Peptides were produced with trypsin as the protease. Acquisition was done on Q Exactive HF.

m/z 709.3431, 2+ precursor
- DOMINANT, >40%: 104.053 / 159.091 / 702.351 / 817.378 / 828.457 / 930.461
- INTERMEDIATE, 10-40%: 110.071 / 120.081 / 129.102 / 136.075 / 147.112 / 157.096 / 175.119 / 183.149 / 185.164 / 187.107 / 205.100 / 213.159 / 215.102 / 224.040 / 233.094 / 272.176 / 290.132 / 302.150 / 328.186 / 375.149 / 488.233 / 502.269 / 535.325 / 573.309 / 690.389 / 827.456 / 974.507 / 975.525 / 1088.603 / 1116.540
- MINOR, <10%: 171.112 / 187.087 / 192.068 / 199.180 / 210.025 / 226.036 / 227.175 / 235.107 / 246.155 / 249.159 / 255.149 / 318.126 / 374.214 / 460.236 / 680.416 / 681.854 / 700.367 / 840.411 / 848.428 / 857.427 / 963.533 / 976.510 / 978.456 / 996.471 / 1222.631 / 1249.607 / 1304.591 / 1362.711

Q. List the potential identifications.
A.
- LGMWLDEAQQAR [good]

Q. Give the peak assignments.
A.
y_1: 175.119
y_2: 246.155
y_3: 374.214
y_4: 502.269
y_5: 573.309
y_6: 702.351
y_7: 817.378
y_8: 930.461
y_9: 1116.540
y_11: 1304.591
b_2: 171.112
b_3: 302.150
b_4: 488.233
a_4: 460.236
internal MW-CO: 290.132
internal MW: 318.126
internal GMW: 375.149
M immonium: 104.053
W immonium: 159.091

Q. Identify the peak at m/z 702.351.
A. What appears at m/z 702.351 is y_6, namely the last 6 residues (EAQQAR), charge 1+.

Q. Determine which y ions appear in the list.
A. y1, y2, y3, y4, y5, y6, y7, y8, y9 and y11.